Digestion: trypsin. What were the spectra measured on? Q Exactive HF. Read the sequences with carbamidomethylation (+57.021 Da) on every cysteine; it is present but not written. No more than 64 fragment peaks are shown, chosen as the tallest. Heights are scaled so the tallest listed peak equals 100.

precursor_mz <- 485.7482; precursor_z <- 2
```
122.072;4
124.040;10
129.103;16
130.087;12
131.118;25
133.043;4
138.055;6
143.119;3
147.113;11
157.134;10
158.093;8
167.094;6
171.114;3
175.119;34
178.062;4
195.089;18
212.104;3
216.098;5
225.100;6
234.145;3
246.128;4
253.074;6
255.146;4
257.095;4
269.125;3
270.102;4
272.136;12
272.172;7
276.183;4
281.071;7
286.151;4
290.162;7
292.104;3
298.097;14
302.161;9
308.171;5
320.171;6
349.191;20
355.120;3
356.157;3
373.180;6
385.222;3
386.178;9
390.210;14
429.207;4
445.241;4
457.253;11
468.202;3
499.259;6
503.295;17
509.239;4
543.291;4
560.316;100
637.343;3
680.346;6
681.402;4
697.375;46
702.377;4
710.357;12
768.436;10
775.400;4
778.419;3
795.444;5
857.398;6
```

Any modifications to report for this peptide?
None to report.

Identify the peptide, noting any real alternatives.
LCHGLSQR, 0.99

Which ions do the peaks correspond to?
mz,ion
560.316,y5
697.375,y6
175.119,y1
349.191,y6++
195.089,int HG
503.295,y4
298.097,int CH
390.210,y3
158.093,y1-NH3
857.398,y7
373.180,y3-NH3
680.346,y6-NH3
167.094,int HG-CO
308.171,int HGL
216.098,int SQ
270.102,int CH-CO
429.207,y7++
543.291,y5-NH3
133.043,immonium C(cam)
286.151,y2-NH3
246.128,a2
143.119,int GL-CO
468.202,b4
355.120,int CHG
171.114,int GL

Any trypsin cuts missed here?
No.

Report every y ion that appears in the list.
y1, y3, y4, y5, y6 and y7.

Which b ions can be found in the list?
b4.